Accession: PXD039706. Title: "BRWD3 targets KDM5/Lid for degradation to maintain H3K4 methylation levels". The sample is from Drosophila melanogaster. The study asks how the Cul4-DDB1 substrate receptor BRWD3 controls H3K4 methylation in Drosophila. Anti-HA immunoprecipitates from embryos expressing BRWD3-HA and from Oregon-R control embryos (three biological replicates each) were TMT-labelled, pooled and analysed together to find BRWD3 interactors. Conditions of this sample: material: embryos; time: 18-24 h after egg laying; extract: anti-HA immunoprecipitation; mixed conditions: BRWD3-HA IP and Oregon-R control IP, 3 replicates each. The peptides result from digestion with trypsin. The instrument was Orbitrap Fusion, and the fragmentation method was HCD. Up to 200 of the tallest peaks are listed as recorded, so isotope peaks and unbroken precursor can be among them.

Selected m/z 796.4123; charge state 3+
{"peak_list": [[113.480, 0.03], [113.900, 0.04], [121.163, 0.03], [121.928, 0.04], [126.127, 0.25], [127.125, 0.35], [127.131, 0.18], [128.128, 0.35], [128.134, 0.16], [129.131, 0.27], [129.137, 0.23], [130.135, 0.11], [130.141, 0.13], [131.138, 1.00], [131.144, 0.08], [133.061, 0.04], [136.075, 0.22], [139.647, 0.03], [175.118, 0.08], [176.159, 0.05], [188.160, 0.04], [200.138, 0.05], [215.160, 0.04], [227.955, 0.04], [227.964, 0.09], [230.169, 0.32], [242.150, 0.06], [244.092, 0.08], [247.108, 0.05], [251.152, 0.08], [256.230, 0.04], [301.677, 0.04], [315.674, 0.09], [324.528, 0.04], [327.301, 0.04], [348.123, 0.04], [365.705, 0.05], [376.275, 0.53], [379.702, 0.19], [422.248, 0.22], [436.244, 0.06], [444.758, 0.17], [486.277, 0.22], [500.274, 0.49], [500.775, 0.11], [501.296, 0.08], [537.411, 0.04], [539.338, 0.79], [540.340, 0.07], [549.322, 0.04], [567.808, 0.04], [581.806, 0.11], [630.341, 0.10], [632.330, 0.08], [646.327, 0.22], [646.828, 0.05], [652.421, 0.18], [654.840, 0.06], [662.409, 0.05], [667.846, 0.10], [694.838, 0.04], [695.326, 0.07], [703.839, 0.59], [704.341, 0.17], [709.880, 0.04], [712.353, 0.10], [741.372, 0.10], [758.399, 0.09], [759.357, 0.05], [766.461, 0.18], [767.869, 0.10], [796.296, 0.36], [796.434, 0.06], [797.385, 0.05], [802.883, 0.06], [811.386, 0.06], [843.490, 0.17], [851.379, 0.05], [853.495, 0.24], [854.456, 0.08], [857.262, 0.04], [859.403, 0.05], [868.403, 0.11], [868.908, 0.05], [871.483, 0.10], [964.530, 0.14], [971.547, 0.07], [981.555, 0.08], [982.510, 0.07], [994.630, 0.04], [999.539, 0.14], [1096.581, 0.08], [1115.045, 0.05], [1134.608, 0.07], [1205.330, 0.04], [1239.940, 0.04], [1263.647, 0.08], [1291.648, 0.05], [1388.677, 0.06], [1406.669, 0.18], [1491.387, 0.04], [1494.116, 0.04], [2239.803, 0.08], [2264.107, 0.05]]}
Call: [TMT6plex]-RDEQLQYEDQSNIYK[TMT6plex] (confidence 0.99)
Mods: a TMT 6/10/11-plex tag on the N-terminus and a TMT 6/10/11-plex tag on K15 | Elemental formula: C98[13C]8H165N25[15N]2O35 | Protein: Titin (sls, Q9I7U4) | Organism: Drosophila melanogaster | Precursor neutral mass: 2386.215 Da
Peak assignments:
ion	m/z
reporter	131.138
y2	539.338
b9++	703.839
y1	376.275
b6++	500.274
reporter	128.128
reporter	127.125
cleaved tag	230.169
reporter	129.131
reporter	126.127
y5	853.495
reporter	129.137
imm Y	136.075
b8++	646.327
b4++	379.702
reporter	127.131
b9	1406.669
y4	766.461
y3	652.421
a5	843.490
b9++ 13C	704.341
reporter	128.134
b6	999.539
y6-NH3	964.530
reporter	130.141
reporter	130.135
b6++ 13C	500.775
b12++	868.403
b7++	581.806
b3	630.341
b5	871.483
b4-NH3	741.372
b10++	767.869
b4	758.399
b3++	315.674
a8	1263.647
y7	1096.581
b5-NH3	854.456
b2++	251.152
y6	981.555
internal-DQ	244.092
b2	501.296
reporter	131.144
b9-NH3++	695.326
y2 13C	540.340
b6-NH3	982.510
a6	971.547
y9	1388.677
b5++	436.244
b2-H2O++	242.150
b11++	811.386
b10-NH3++	759.357
b12++ 13C	868.908
b8	1291.648
b12-H2O++	859.403
b8++ 13C	646.828